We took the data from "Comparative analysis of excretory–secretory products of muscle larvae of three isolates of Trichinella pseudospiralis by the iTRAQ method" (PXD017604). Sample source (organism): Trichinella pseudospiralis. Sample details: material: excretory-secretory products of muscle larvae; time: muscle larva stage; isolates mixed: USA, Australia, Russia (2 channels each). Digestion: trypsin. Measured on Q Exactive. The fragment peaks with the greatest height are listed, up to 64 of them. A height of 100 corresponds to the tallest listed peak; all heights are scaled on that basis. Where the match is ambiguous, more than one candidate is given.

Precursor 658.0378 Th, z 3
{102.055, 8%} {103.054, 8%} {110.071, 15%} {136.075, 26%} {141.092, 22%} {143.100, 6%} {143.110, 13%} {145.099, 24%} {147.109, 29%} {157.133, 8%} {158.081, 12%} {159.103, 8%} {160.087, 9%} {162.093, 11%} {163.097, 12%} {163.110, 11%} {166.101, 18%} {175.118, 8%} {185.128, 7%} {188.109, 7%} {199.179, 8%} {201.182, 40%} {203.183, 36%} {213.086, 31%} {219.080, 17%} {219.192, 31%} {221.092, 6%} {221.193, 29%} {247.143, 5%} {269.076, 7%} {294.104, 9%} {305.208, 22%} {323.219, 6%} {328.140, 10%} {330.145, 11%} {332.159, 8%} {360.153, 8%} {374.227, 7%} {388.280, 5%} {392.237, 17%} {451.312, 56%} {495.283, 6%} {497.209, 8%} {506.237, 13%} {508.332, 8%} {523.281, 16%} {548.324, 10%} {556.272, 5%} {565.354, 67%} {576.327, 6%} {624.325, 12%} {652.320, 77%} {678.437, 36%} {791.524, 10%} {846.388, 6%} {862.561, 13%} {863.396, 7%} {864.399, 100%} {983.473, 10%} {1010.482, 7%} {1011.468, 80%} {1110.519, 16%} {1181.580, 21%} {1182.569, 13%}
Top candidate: (+304.21)-SMEPDFVALLNK(+304.21), almost certain
Mass error: -2.3 ppm; Matched intensity: 54%; Bond coverage: 10 of 11; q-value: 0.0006; From protein: Glutathione peroxidase (GPX1, A0A0V0YNT4); Taxon: Trichinella pseudospiralis; Neutral mass: 1971.092 Da
Fragment ions:
* 102.055 = immonium E
* 157.133 = internal-AL-CO
* 185.128 = internal-AL
* 213.086 = internal-PD
* 247.143 = internal-FV
* 305.208 = intact tag
* 360.153 = internal-PDF
* 392.237 = b1
* 451.312 = y1
* 495.283 = a2
* 523.281 = b2
* 548.324 = y2-NH3
* 565.354 = y2
* 624.325 = a3
* 652.320 = b3
* 678.437 = y3
* 791.524 = y4
* 846.388 = b5-H2O
* 862.561 = y5
* 864.399 = b5
* 983.473 = a6
* 1011.468 = b6
* 1110.519 = b7
* 1181.580 = b8